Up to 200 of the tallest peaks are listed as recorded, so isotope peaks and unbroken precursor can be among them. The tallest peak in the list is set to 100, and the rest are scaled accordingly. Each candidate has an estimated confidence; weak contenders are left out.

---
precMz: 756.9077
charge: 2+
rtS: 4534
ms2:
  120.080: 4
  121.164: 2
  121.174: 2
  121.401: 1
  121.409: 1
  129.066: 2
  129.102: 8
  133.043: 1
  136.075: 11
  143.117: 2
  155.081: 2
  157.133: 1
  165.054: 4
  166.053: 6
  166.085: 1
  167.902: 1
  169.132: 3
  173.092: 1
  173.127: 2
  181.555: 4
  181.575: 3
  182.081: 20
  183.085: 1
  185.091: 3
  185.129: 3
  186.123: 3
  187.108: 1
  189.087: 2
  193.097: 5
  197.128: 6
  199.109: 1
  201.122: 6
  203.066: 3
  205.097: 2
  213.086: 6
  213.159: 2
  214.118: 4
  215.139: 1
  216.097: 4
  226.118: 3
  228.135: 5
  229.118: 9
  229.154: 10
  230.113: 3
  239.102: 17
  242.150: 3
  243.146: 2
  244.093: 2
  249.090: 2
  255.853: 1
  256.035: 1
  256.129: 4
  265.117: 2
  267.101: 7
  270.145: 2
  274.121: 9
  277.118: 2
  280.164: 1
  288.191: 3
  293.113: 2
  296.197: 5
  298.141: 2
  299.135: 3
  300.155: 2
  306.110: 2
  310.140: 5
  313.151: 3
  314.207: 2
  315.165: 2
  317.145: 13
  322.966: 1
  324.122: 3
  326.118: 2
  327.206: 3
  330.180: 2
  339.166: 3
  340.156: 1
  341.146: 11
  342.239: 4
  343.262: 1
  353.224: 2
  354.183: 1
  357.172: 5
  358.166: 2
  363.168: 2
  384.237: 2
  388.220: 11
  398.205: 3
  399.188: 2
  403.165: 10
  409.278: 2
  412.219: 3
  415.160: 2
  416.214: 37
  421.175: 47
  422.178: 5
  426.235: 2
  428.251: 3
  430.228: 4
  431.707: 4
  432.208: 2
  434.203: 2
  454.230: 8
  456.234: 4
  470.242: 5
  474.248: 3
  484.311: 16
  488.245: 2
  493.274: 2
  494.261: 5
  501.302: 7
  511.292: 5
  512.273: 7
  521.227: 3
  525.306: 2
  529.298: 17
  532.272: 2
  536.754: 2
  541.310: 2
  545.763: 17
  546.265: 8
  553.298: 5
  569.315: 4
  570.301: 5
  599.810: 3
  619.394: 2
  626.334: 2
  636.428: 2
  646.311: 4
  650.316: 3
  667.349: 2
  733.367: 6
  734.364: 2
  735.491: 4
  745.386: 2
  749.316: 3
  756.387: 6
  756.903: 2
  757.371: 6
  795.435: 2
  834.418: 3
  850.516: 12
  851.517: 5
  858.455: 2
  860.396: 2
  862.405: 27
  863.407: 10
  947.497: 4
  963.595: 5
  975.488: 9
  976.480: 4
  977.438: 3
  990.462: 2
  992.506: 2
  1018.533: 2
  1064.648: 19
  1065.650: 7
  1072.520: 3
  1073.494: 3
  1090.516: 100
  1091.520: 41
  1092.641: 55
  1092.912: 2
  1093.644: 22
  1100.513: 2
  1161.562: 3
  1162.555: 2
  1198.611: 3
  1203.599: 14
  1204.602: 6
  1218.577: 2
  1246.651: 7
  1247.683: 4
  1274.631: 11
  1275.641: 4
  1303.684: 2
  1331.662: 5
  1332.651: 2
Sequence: VPRAVLVDLEPGTM(+15.99) (98%)
Modified residues: oxidation on M14; Chemical formula: C66H113N17O21S; Calculated mass: 1511.8018 Da; Bond coverage: 8 of 13; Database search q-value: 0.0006; Measured neutral mass: 1511.801 Da
Ions assigned:
b10 1092.641
y4 421.175
b10 M+1 1093.644
a10 1064.648
b8 850.516
y4-H2O 403.165
a10 M+1 1065.650
y2 267.101
b2 197.128
y1 166.053
b9 963.595
y4 M+1 422.178
b8 M+1 851.517
b7 735.491
y3 324.122
a2 169.132
parent^2 756.903
y3-H2O 306.110
y2-H2O 249.090
b6-NH3 619.394

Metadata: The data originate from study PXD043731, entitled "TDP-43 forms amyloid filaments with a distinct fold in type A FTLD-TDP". Source organism: Homo sapiens. Peptides were generated by digestion with chymotrypsin. Setup: Orbitrap Eclipse, HCD.